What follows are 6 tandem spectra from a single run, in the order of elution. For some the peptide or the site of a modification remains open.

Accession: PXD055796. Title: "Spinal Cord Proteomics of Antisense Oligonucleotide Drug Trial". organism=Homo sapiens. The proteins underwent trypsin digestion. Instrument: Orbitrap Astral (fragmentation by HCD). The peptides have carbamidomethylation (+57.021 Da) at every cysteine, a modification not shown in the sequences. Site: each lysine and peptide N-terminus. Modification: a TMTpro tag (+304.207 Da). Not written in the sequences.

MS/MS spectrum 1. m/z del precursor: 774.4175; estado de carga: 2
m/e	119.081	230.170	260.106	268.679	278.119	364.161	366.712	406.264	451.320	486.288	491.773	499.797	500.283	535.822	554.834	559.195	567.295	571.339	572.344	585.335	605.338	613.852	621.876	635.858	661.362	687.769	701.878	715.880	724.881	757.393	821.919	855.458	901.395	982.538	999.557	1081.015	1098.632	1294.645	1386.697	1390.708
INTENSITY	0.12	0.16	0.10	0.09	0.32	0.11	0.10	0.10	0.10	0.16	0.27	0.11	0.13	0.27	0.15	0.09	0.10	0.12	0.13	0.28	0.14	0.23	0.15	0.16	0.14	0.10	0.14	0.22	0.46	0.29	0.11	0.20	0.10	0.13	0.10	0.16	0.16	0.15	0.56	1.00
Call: QRPGQQVATCV [confident, 99%]
Chemical formula: C58[13C]7H111N19[15N]2O20S; Precursor error: -0.4 ppm; Backbone bonds with an ion: 5 of 10; Taxon: Homo sapiens
Explained peaks:
  260.11 y2-18
  278.12 y2
  491.77 b6-17^2
  500.28 b6^2
  572.34 b2-17
  585.34 b8^2
  635.86 b9^2
  715.88 b10^2
  982.54 b6-17
  999.56 b6
  1098.63 b7

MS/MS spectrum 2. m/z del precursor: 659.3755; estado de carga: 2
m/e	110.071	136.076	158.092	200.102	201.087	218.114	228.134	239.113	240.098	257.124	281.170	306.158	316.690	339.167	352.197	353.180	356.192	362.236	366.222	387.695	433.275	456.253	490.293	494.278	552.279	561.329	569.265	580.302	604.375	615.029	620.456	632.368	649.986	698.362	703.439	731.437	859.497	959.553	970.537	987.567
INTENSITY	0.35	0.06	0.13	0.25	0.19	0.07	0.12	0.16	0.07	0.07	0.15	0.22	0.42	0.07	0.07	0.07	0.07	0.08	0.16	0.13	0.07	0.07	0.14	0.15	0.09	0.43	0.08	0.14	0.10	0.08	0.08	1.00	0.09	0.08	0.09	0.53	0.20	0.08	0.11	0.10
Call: GQAAVQQLQA [confident, 99%]
Chemical formula: C50[13C]7H97N15[15N]2O18; Precursor error: -0.6 ppm; Backbone bonds with an ion: 7 of 9
Explained peaks:
  200.10 y2-18
  201.09 y2-17
  218.11 y2
  228.13 int VQ
  257.12 int QQ
  356.19 int VQQ
  362.24 b1
  490.29 b2
  561.33 b3
  604.38 a4
  632.37 b4
  703.44 a5
  731.44 b5
  859.50 b6
  970.54 b7-17

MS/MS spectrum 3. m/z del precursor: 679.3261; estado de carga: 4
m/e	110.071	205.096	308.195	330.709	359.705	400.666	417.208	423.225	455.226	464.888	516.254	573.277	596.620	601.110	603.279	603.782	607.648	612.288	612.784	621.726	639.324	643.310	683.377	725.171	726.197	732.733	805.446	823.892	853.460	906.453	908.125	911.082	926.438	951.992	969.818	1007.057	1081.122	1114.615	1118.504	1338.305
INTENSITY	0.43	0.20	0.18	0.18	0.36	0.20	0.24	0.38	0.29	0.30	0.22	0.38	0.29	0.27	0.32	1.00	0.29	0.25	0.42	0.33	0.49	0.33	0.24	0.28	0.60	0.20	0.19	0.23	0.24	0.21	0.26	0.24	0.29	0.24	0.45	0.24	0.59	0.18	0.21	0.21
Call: TATCHSSSSPPIDAASAEPYGFR with an M+1 precursor [tentative, 60%]
Explained peaks:
  110.07 immonium H
  516.25 b7-18^2
  603.28 b9-18^2
  603.78 b9-18^2 13C
  612.29 b9^2
  612.78 b9^2 13C
  639.32 y5
  823.89 y16-18^2
  926.44 y8
  1118.50 b8-18

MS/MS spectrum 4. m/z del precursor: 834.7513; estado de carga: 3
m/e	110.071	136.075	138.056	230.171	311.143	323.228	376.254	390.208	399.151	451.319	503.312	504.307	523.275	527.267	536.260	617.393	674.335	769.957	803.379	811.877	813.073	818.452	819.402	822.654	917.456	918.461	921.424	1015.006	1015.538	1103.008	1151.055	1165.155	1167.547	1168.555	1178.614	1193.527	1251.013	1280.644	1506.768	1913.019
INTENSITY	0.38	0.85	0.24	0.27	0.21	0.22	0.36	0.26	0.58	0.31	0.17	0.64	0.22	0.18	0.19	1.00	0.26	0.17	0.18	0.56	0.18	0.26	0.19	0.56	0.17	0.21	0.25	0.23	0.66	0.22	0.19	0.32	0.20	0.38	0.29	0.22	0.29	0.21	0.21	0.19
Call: AQIPEGDYLSYREFHSAGR with an M+2 precursor [fairly confident, 90%]
Chemical formula: C105[13C]7H167N29[15N]2O34; Backbone bonds with an ion: 8 of 18; Taxon: Homo sapiens
Explained peaks:
  110.07 immonium H
  136.08 immonium Y
  376.25 b1
  390.21 y4
  399.15 int PEGD
  504.31 b2
  527.27 y5
  617.39 b3
  674.34 y6
  803.38 y7
  1015.54 b7

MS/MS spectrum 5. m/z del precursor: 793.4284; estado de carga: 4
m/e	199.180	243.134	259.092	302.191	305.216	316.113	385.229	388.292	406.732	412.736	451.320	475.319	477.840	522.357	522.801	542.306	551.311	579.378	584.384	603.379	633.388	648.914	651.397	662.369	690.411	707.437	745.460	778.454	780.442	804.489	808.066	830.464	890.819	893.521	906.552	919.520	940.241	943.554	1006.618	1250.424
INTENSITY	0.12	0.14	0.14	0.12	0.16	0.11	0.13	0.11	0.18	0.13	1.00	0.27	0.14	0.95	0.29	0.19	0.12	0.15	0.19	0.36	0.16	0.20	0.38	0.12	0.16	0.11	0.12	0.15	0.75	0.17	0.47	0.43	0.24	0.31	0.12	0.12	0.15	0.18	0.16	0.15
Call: AVQSRLTGEEVN(deam)SCVEVLLEEAK with an M+1 precursor [fairly confident, 90%]
Chemical formula: C123[13C]14H231N31[15N]4O47S; Backbone bonds with an ion: 9 of 22; Taxon: Homo sapiens
Explained peaks:
  243.13 int LE
  259.09 int EE
  305.22 whole tag
  316.11 int GEE
  451.32 y1
  475.32 b2
  522.36 y2
  603.38 b3
  633.39 y3-18
  651.40 y3
  690.41 b4
  780.44 y4
  893.52 y5
  1006.62 y6

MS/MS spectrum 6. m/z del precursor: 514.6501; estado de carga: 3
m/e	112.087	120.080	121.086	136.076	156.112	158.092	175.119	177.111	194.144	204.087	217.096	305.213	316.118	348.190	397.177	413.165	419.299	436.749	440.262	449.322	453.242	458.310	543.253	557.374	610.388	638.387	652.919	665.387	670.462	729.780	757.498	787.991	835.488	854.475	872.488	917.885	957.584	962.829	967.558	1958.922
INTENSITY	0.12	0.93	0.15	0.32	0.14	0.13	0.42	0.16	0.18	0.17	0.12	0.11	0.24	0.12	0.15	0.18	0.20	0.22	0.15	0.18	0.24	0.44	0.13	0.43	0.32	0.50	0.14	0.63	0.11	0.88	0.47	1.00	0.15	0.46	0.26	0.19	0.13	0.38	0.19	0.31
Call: LGYFSLVGLLR [confident, 99%]
Chemical formula: C68[13C]7H121N15[15N]2O17; Precursor error: -1.1 ppm; Backbone bonds with an ion: 6 of 10; Taxon: Homo sapiens
Explained peaks:
  112.09 immonium R-17
  120.08 immonium F
  136.08 immonium Y
  158.09 y1-17
  175.12 y1
  305.21 whole tag
  348.19 int FSL
  458.31 y4
  557.37 y5
  610.39 a3
  638.39 b3
  670.46 y6
  757.50 y7
  854.48 b5-18
  872.49 b5
  967.56 b6-18